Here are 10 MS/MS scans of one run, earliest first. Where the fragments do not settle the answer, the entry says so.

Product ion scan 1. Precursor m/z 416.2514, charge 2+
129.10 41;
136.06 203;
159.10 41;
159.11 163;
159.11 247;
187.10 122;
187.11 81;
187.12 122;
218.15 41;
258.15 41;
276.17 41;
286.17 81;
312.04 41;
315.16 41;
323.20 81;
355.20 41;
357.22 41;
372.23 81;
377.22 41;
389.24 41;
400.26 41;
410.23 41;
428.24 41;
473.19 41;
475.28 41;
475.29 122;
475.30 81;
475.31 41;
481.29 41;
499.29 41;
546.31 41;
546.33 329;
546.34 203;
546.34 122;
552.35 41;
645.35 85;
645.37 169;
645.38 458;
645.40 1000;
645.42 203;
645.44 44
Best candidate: SVVASGLAK (prob. 90%)
Fragment ions: 645.40 is y(7)+; 546.33 is y(6)+; 159.11 is a(2)+; 475.29 is y(5)+; 187.11 is b(2)+; 286.17 is b(3)+; 323.20 is y(7)++; 315.16 is internal-VASG; 357.22 is b(4)+

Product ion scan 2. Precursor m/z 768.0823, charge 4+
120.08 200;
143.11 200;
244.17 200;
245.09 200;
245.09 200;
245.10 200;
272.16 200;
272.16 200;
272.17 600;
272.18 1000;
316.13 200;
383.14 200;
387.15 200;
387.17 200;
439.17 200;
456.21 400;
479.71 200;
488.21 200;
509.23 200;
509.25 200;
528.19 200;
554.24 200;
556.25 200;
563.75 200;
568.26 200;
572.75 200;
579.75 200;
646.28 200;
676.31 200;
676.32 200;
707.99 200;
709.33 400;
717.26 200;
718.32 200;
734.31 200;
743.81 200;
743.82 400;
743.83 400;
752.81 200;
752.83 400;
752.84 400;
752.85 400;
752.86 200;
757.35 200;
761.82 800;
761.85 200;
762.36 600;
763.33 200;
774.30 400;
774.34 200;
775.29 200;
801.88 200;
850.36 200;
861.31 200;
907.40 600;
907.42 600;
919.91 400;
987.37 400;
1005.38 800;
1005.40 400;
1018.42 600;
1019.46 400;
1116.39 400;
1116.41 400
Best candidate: RDDTVM(ox)SHSVFGSSPM(ox)AVQGSSGYDS(ph)PR (prob. 99%)
Fragment ions: 272.18 is y(2)+; 761.82 is b(14)++; 1005.38 is y(9)+; 907.40 is y(9)-H3PO4+; 456.21 is y(4)-H3PO4+; 752.83 is b(14)-H2O++; 774.30 is y(14)++; 987.37 is y(9)-H2O+; 1116.39 is y(10)-NH3+; 120.08 is imm. F; 245.09 is internal-PM(ox); 316.13 is internal-PM(ox)A; 439.17 is y(3)+; 479.71 is b(8)++; 488.21 is b(4)+; 563.75 is b(10)-H2O++; 572.75 is b(10)++; 646.28 is b(11)++; 676.31 is y(6)-H3PO4+; 707.99 is b(20)+++; 717.26 is y(5)+; 718.32 is b(13)++; 734.31 is b(6)+; 757.35 is b(7)-CH4SO+; 763.33 is y(7)-H3PO4+; 850.36 is y(8)-H3PO4+; 861.31 is y(7)+

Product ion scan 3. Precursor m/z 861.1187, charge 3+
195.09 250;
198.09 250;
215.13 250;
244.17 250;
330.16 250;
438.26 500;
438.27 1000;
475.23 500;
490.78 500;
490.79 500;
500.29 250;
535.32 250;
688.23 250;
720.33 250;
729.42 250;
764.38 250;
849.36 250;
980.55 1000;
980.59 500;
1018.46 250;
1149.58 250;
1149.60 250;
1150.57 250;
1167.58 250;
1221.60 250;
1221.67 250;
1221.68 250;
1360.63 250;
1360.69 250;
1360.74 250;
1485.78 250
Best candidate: S(ph)AGGAVQRPTIEIPGSPPGPPPPPPK (prob. 80%); alternatively SAGGAVQRPT(ph)IEIPGSPPGPPPPPPK (prob. 10%)
These differ only in where the modification sits.
Fragment ions, taking the likeliest candidate: 438.27 is y(4)+; 980.55 is y(10)+; 490.79 is y(10)++; 198.09 is b(3)-H3PO4+; 244.17 is y(2)+; 535.32 is y(5)+; 729.42 is y(7)+; 1149.60 is b(12)-H3PO4+; 1221.67 is y(13)+

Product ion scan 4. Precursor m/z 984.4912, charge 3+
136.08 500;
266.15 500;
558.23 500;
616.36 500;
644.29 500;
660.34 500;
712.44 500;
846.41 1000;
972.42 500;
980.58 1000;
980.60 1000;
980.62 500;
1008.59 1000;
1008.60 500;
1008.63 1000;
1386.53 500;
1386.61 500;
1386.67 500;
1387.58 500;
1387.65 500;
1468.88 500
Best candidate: LRVTIEGPAAPPS(ph)PVPEANEADDEAVAR (prob. 60%)
Fragment ions: 846.41 is y(8)+; 1008.59 is b(10)+; 558.23 is internal-PPS(ph)PV; 660.34 is y(6)+; 712.44 is b(6)+; 972.42 is y(18)++; 1386.61 is y(13)+

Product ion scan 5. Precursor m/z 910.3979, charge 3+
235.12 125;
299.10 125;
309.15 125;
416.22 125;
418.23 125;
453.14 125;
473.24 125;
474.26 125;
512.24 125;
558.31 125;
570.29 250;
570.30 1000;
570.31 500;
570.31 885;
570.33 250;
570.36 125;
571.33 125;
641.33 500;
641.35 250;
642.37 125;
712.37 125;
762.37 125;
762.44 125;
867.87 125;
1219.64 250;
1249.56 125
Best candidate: HPLDLWADDEGADDS(ph)DGGAAAPGPGSR (prob. 60%)
Fragment ions: 570.30 is y(6)+; 641.33 is y(7)+; 235.12 is b(2)+; 416.22 is y(4)+; 473.24 is y(5)+; 558.31 is b(5)-H2O+; 712.37 is y(8)+; 1249.56 is b(11)+

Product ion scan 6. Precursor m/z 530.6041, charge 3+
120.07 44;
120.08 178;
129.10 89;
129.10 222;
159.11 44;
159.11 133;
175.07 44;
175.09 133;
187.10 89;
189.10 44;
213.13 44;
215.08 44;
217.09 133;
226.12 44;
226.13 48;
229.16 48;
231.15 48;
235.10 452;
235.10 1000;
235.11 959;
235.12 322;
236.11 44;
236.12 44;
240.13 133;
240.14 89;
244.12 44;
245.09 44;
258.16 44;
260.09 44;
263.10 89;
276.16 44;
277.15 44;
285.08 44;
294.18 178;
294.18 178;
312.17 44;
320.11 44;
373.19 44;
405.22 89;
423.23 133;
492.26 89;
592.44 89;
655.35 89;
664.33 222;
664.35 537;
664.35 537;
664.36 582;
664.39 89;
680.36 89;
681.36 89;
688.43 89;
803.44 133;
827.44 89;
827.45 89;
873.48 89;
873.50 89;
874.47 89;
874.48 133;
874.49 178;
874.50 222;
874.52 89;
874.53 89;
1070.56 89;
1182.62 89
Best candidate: DFGSLDKFKEEFK (prob. 99%)
Fragment ions: 235.11 is a(2)+; 664.35 is y(11)++; 294.18 is y(2)+; 423.23 is y(3)+; 263.10 is b(2)+; 405.22 is y(3)-H2O+; 492.26 is y(12)+++; 655.35 is y(11)-H2O++; 680.36 is y(5)+; 827.44 is y(6)+; 1070.56 is y(8)+; 245.09 is b(2)-H2O+; 277.15 is y(2)-NH3+

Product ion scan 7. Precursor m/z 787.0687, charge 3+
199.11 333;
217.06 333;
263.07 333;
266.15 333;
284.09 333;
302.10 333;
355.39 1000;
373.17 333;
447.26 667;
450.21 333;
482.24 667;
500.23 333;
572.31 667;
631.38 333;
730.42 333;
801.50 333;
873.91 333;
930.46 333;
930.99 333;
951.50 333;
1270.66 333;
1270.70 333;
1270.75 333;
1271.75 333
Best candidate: EGDVVIM(ox)DVDPDGSIAVLAGDKK (prob. 60%)
Fragment ions: 447.26 is y(4)+; 284.09 is b(3)-H2O+; 302.10 is b(3)+; 500.23 is b(5)+; 631.38 is y(6)+; 930.46 is y(18)++; 1270.70 is y(13)+

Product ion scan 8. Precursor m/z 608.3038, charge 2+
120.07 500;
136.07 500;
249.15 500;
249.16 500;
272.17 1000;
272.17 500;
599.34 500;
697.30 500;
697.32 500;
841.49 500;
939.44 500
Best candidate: LYLEPFT(ph)PR (prob. 90%)
Fragment ions: 249.16 is a(2)+; 272.17 is y(2)+; 599.34 is y(5)-H3PO4+; 697.30 is y(5)+; 939.44 is y(7)+

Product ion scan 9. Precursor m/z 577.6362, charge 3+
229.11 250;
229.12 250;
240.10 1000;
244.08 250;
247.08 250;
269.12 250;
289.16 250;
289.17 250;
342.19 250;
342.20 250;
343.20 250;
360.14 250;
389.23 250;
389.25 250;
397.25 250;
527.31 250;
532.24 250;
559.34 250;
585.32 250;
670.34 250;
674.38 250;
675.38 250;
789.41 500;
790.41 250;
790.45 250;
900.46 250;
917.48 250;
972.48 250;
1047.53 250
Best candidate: LIDMIVEQDDAVLEK (prob. 90%)
Fragment ions: 789.41 is y(7)+; 342.20 is b(3)+; 389.23 is y(3)+; 559.34 is y(5)+; 674.38 is y(6)+

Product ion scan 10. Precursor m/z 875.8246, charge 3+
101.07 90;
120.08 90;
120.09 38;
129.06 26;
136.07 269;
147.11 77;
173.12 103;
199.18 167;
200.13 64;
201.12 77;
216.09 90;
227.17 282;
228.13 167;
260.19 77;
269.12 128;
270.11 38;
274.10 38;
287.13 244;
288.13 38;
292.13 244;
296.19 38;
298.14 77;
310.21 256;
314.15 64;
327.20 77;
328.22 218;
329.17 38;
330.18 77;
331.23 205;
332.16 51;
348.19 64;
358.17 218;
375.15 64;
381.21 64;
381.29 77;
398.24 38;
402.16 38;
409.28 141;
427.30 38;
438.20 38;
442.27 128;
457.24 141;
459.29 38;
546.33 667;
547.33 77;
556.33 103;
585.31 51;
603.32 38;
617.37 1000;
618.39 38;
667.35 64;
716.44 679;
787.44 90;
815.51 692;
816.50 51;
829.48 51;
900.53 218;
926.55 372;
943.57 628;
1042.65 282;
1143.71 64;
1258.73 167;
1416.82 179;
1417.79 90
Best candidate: LLTVFTTAAYQSADTVQVVASQALK (prob. 99%)
Fragment ions: 617.37 is y(6)+; 815.51 is y(8)+; 716.44 is y(7)+; 546.33 is y(5)+; 943.57 is y(9)+; 926.55 is y(9)-NH3+; 1042.65 is y(10)+; 227.17 is b(2)+; 310.21 is b(3)-H2O+; 328.22 is b(3)+; 900.53 is b(9)-H2O+; 331.23 is y(3)+; 199.18 is a(2)+; 1258.73 is y(12)+; 409.28 is b(4)-H2O+; 442.27 is y(4)-NH3+; 260.19 is y(2)+; 348.19 is internal-TVF; 1143.71 is y(11)+; 829.48 is b(8)-H2O+; 427.30 is b(4)+; 459.29 is y(4)+

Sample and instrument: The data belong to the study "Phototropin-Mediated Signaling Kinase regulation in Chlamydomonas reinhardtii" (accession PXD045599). The sample under study is from Chlamydomonas reinhardtii. Phosphoproteomics of Chlamydomonas reinhardtii wild type and phototropin mutant cells to find kinases in the phototropin signaling pathway. Cells were dark acclimated and then exposed to blue light. The protease here was trypsin. Spectra from TripleTOF 5600.